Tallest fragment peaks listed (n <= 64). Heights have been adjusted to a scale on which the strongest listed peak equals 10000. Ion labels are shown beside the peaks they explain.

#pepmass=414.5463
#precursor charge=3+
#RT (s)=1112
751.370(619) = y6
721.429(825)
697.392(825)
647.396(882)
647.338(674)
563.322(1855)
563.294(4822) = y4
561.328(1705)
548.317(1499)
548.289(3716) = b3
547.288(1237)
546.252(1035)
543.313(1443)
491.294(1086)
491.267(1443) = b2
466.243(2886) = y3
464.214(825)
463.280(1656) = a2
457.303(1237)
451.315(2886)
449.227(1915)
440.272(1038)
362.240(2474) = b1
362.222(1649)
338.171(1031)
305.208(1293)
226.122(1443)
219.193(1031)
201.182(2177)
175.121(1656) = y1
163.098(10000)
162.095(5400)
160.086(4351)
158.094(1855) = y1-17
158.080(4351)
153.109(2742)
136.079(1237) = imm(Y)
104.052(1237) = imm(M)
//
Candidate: (itraq8)-GEGMPQYR (firm)
Modifications: an iTRAQ 8-plex tag on the N-terminus; Formula: C46[13C]7H84N15[15N]O16S; Calculated mass: 1240.6177 Da; Error: -0.5 ppm; Cleavages seen: 6 of 7; Species: Felis catus

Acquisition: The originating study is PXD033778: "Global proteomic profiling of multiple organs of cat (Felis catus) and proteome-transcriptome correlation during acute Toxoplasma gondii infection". Organism(s): Felis catus. Recorded for this sample: time: 7 days post-infection. For digestion, trypsin was used. What were the spectra measured on? TripleTOF 5600.